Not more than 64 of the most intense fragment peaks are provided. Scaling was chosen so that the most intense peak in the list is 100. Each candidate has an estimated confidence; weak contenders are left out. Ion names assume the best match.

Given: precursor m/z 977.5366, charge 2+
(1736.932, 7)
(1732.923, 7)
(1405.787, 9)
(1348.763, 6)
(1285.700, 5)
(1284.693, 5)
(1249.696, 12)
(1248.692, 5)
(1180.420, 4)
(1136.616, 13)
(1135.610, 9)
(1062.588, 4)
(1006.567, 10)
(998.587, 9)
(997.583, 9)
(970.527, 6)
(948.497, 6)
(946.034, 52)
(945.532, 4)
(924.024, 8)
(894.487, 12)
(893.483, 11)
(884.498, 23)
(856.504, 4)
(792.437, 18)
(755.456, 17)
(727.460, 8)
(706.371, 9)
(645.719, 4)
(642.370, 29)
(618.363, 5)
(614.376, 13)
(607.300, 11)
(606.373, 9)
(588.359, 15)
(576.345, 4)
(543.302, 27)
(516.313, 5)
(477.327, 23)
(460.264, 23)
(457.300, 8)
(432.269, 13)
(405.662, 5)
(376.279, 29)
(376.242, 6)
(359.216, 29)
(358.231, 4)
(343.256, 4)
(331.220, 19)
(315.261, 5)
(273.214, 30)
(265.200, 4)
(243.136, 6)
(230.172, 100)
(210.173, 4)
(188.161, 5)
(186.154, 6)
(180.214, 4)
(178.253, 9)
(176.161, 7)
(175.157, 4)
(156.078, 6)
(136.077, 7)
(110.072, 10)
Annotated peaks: y1 376.279, y2 477.327, y3 606.373, y5 792.437, y6 893.483, y7 1006.567, y8 1135.610, y9 1248.692, b1 359.216, b2 460.264, b3 607.300, b4 706.371, b6 948.497, y3-H2O 588.359, b3-CH4SO 543.302, b4-CH4SO 642.370, b5-CH4SO 755.456, b6-CH4SO 884.498, b7-CH4SO 997.583, b10-CH4SO 1284.693, a1 331.220, a2 432.269, p-CH4SO^2 945.532, whole tag 230.172, y6 isotope 894.487, b7-CH4SO isotope 998.587, b10-CH4SO isotope 1285.700
Suggested sequence: (tmt)-ETM(ox)VIELTGEETK(tmt) (very high)
Formula: C78[13C]8H146N16[15N]2O30S; Mass error: +10.5 ppm; Matched intensity: 61%; Backbone bonds with an ion: 11 of 12; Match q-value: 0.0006; Protein: Acetolactate synthase small subunit (Dhaf_3616, B8FQU6); Protein's organism: Desulfitobacterium hafniense; Stretches of unproven order: G9-E10

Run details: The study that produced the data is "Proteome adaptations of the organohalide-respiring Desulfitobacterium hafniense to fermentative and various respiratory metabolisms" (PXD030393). Origin (species): Desulfitobacterium hafniense DCB-2. Recorded for this sample: strain: DCB-2; material: cells; extract: OFF-Gel peptide fraction; fraction: 01. The digesting enzyme was trypsin. MS/MS on Orbitrap Fusion Lumos, fragmentation by HCD.